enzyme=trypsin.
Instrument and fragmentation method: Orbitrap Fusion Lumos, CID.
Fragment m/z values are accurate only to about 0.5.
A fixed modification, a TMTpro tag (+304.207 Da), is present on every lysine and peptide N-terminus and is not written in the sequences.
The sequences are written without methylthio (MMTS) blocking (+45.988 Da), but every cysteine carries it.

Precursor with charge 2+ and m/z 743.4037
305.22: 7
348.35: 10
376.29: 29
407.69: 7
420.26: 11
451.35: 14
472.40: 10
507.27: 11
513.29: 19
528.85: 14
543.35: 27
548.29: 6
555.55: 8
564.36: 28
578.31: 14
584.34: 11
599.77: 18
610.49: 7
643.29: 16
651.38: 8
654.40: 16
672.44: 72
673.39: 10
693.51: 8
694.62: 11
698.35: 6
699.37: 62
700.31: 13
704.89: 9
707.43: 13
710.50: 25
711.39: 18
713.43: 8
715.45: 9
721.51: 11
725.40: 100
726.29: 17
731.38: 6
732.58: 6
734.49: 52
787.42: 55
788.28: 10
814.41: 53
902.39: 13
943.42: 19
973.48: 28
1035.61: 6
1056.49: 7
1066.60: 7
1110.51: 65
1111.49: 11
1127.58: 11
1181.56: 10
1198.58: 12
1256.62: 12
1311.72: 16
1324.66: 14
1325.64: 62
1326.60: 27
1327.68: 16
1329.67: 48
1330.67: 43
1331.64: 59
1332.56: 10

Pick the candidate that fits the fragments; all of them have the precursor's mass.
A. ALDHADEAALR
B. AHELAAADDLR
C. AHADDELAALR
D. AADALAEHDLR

C, i.e. AHADDELAALR.

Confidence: secure, 99%
Matched peaks:
ion	m/z
a1	348.35
b1	376.29
b5^2	407.69
b6^2	472.40
b2	513.29
b7^2	528.85
y5	543.35
b8^2	564.36
b3	584.34
b9^2	599.77
y6-H2O	654.40
y6	672.44
y6+i	673.39
b4	699.37
b4+i	700.31
precursor-H2O^2	734.49
y7	787.42
y7+i	788.28
b5	814.41
y8	902.39
b6	943.42
y9	973.48
b7	1056.49
y10	1110.51
y10+i	1111.49
b8	1127.58
b9	1198.58
b10	1311.72